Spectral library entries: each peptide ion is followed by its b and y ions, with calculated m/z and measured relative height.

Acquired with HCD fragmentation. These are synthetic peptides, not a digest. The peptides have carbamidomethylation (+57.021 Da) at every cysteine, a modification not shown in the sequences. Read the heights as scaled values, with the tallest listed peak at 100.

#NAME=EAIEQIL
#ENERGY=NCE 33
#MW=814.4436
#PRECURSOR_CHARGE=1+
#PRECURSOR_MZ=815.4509
m/z (Th) | Abundance | Annotation
314.171 | 100 | b3
201.087 | 98 | b2
571.272 | 78 | b5
443.214 | 62 | b4
132.102 | 31 | y1
245.186 | 22 | y2
684.356 | 18 | b6
373.245 | 8 | y3
502.287 | 5 | y4

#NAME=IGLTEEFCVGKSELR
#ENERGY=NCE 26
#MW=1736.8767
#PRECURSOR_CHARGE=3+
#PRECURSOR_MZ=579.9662
m/z (Th) | Abundance | Annotation
812.904 | 100 | y14^2+
727.851 | 82 | y12^2+
677.327 | 36 | y11^2+
784.393 | 29 | y13^2+
612.806 | 16 | y10^2+
171.113 | 13 | b2
548.284 | 8 | y9^2+
689.394 | 7 | y6
284.197 | 6 | b3
288.203 | 6 | y2
385.245 | 3 | b4
504.278 | 3 | y4
788.462 | 3 | y7
948.493 | 3 | y8
474.750 | 2 | y8^2+
1095.562 | 2 | y9
175.119 | 1 | y1
345.201 | 1 | y6^2+
632.373 | 1 | y5

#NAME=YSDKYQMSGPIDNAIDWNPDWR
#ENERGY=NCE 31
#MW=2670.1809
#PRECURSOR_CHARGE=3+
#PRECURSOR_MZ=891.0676
m/z (Th) | Abundance | Annotation
361.198 | 100 | y2
988.427 | 71 | y7
873.400 | 50 | y6
573.278 | 46 | y4
1101.511 | 39 | y8
687.321 | 30 | y5
175.119 | 20 | y1
1060.440 | 13 | b9
785.346 | 11 | b6
1401.618 | 11 | y11
657.288 | 10 | b5
1172.548 | 10 | y9
785.846 | 9 | b14^2+
916.387 | 9 | b7
494.225 | 8 | b4
1286.591 | 8 | y10
1003.419 | 7 | b8
251.103 | 6 | b2
476.225 | 6 | y3
344.164 | 4 | y5^2+
579.250 | 4 | b10^2+
1270.577 | 4 | b11
287.143 | 3 | y4^2+
366.130 | 3 | b3
750.327 | 3 | b13^2+
834.892 | 3 | y14^2+
551.259 | 2 | y8^2+

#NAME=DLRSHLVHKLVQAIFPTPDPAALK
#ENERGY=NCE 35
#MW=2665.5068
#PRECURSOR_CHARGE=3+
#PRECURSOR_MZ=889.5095
m/z (Th) | Abundance | Annotation
499.324 | 100 | y5
147.113 | 47 | y1
543.812 | 46 | b9^2+
909.504 | 42 | y9
821.463 | 41 | b7
600.354 | 40 | b10^2+
711.404 | 32 | y7
749.436 | 32 | b13^2+
958.522 | 30 | b8
805.978 | 27 | b14^2+
879.512 | 27 | b15^2+
1056.572 | 25 | y10
649.888 | 20 | b11^2+
722.394 | 20 | b6
229.118 | 18 | b2
260.197 | 18 | y2
479.764 | 14 | b8^2+
331.234 | 11 | y3
609.310 | 11 | b5
713.917 | 11 | b12^2+
1084.602 | 10 | b19^2+
1169.656 | 10 | y11
978.562 | 9 | b17^2+
1240.694 | 9 | y12
385.219 | 8 | b3
1086.617 | 8 | b9

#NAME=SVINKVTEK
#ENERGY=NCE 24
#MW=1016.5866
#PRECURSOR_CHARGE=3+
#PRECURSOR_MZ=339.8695
m/z (Th) | Abundance | Annotation
416.250 | 100 | y7^2+
718.409 | 29 | y6
359.708 | 23 | y6^2+
604.366 | 19 | y5
187.108 | 16 | b2
476.271 | 12 | y4
377.203 | 11 | y3
465.785 | 10 | y8^2+
147.113 | 7 | y1
276.155 | 2 | y2
302.687 | 1 | y5^2+

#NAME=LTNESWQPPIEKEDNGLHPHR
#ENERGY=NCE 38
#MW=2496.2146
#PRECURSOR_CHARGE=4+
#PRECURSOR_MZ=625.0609
m/z (Th) | Abundance | Annotation
175.119 | 100 | y1
409.231 | 95 | y3
819.921 | 63 | y14^2+
771.395 | 43 | y13^2+
546.290 | 31 | y4
830.438 | 30 | y7
215.139 | 25 | b2
1074.508 | 20 | y9
1202.603 | 19 | y10
729.355 | 18 | b19^3+
945.465 | 15 | y8
312.178 | 14 | y2
601.805 | 13 | y10^2+
546.950 | 12 | y14^3+
716.395 | 12 | y6
722.868 | 11 | y12^2+
666.326 | 10 | y11^2+
1444.729 | 8 | y12
1093.529 | 7 | b19^2+
1331.645 | 7 | y11
273.648 | 6 | y4^2+
537.757 | 6 | y9^2+
1638.835 | 6 | y14

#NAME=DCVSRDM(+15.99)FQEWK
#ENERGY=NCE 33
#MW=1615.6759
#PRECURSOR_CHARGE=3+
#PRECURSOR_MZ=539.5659
m/z (Th) | Abundance | Annotation
671.316 | 100 | y10^2+
621.782 | 94 | y9^2+
276.065 | 47 | b2
333.192 | 47 | y2
590.293 | 30 | y4
147.113 | 26 | y1
737.362 | 7 | y5
462.235 | 6 | y3
751.332 | 6 | y11^2+
578.266 | 5 | y8^2+
375.133 | 2 | b3
884.397 | 2 | y6
999.424 | 2 | y7
733.293 | 1 | b6
1027.397 | 1 | b8

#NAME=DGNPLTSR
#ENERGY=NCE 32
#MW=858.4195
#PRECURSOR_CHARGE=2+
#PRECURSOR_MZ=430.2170
m/z (Th) | Abundance | Annotation
573.336 | 100 | y5
287.171 | 36 | y5^2+
363.199 | 24 | y3
476.283 | 18 | y4
173.056 | 12 | b2
287.099 | 7 | b3
175.119 | 6 | y1
262.151 | 6 | y2
687.378 | 3 | y6
384.151 | 1 | b4

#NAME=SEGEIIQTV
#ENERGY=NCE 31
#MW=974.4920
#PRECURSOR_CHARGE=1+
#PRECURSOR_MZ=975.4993
m/z (Th) | Abundance | Annotation
403.146 | 100 | b4
516.230 | 71 | b5
217.082 | 27 | b2
274.103 | 20 | b3
629.314 | 17 | b6
347.193 | 12 | y3
118.086 | 10 | y1
757.373 | 6 | b7
219.134 | 5 | y2
858.420 | 4 | b8
460.277 | 3 | y4

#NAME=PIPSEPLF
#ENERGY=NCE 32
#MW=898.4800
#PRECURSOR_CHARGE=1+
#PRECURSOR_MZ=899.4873
m/z (Th) | Abundance | Annotation
376.223 | 100 | y3
689.350 | 68 | y6
211.144 | 56 | b2
524.271 | 40 | b5
279.170 | 20 | y2
505.266 | 6 | y4
802.435 | 5 | y7

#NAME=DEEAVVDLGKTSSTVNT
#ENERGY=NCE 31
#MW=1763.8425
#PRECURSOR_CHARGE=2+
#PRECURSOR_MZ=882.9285
m/z (Th) | Abundance | Annotation
445.157 | 100 | b4
374.119 | 61 | b3
544.225 | 48 | b5
245.077 | 42 | b2
234.108 | 28 | y2
1221.632 | 28 | y12
894.453 | 24 | y9
1122.564 | 22 | y11
1007.537 | 14 | y10
643.293 | 12 | b6
758.320 | 9 | b7
766.378 | 8 | b15^2+
1320.701 | 8 | y13
837.431 | 7 | y8
1157.568 | 6 | b11
120.066 | 5 | y1
709.336 | 5 | y7
823.399 | 5 | b16^2+

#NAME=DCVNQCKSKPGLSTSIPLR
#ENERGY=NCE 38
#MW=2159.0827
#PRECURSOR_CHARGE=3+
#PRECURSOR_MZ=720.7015
m/z (Th) | Abundance | Annotation
1040.610 | 100 | y10
276.065 | 55 | b2
773.452 | 47 | y7
175.119 | 26 | y1
385.256 | 25 | y3
943.557 | 25 | y9
686.420 | 20 | y6
1255.737 | 17 | y12
585.372 | 15 | y5
886.536 | 13 | y8
1168.705 | 9 | y11
375.133 | 7 | b3
498.340 | 7 | y4
520.809 | 6 | y10^2+
772.435 | 6 | y14^2+
617.235 | 5 | b5
893.486 | 5 | y16^2+
489.176 | 4 | b4
584.856 | 4 | y11^2+
692.420 | 3 | y13^2+
943.020 | 3 | y17^2+
288.203 | 2 | y2
992.392 | 2 | b8
1383.832 | 2 | y13